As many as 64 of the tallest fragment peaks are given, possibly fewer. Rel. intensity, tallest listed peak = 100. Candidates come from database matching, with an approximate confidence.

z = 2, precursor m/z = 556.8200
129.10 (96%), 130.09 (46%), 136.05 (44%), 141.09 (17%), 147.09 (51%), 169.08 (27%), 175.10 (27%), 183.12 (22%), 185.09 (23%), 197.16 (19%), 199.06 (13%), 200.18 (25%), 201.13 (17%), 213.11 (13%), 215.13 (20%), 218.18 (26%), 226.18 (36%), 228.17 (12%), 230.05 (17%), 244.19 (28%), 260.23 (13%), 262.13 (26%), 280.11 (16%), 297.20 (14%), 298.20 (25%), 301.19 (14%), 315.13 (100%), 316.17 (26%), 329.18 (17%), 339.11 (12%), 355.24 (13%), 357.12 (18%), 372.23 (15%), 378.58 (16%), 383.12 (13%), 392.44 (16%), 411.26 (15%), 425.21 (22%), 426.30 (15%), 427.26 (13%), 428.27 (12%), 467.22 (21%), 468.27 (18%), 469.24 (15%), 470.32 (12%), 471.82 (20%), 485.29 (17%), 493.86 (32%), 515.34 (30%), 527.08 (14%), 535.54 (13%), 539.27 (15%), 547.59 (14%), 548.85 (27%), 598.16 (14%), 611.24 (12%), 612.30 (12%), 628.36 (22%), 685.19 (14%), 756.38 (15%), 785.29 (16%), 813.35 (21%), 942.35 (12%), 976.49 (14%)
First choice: (+42.01)-ADKQISLPAK
Match probability: 95%
PTMs: acetylation on the N-terminus; Molecular formula: C49H85N13O16; Monoisotopic mass: 1111.6237 Da; Share of listed intensity explained: 35%; Bonds covered: 7 of 9; Neutral mass: 1111.625 Da; Stretches of unproven order: A1-K3
Identified fragments: y1-H2O 129.10; y1 147.09; y2 218.18; y3-H2O 297.20; y3-NH3 298.20; y3 315.13; a3 329.18; b3-H2O 339.11; b3 357.12; y4-NH3 411.26; y4 428.27; b4-H2O 467.22; b4 485.29; y5 515.34; y6 628.36; y7 756.38

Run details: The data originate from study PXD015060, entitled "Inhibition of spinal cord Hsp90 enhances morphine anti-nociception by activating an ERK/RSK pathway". The biological material was derived from Mus musculus. The mass spectrometer used for acquisition was Orbitrap Fusion Lumos. Low-resolution MS/MS; allow 0.5 m/z on fragment masses.